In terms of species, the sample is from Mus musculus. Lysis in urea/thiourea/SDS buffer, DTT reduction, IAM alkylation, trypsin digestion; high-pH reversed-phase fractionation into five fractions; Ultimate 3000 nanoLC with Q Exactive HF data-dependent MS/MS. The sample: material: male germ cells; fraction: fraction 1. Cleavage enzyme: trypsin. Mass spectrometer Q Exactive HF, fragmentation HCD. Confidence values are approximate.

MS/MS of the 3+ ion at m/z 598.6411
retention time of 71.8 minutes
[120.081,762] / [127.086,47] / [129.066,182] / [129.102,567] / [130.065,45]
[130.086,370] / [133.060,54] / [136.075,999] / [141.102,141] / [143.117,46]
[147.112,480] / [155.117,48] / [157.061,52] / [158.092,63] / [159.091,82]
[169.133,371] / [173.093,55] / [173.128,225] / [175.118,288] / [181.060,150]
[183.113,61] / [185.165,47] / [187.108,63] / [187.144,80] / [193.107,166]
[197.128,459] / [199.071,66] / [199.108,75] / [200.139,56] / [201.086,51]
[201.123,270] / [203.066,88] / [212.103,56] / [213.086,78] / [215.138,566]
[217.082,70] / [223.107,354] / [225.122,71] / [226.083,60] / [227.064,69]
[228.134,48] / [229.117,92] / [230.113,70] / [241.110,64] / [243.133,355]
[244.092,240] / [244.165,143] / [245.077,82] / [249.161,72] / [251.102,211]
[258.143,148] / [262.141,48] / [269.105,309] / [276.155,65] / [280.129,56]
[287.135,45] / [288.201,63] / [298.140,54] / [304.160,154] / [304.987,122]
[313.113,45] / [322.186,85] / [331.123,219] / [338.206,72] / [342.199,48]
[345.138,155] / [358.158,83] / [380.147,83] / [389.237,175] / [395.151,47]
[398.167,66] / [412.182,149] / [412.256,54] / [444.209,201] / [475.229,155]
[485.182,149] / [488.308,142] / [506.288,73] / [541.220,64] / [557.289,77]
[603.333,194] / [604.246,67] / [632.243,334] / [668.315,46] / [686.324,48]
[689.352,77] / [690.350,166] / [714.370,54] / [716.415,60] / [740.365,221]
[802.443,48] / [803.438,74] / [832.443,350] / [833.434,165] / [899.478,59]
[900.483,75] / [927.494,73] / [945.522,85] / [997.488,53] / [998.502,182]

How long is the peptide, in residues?
15 residues in total.

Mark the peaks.
y1 +K	147.112
y2 +E	276.155
y3 +L	389.237
y4 +V	488.308
y5 +D	603.333
y7 +TQ	832.443
y8 +L	945.522
b2 +EI	243.133
b6	686.324
y1-H2O	129.102
y1-NH3	130.086
y2-H2O	258.143
y6-NH3	714.370
b2-H2O	225.122
b3-H2O	338.206
b6-H2O	668.315
a2	215.138
int. SDQ-H2O	313.113
int. SDQ	331.123
int. VLE	342.199
int. TQD	345.138
int. LSDQ	444.209
Imm-Y	136.075

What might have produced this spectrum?
EILSDQYLTQDVLEK
Reliability: 99%

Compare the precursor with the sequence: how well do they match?
The error is -4.4 ppm relative to the theoretical m/z of 598.6438.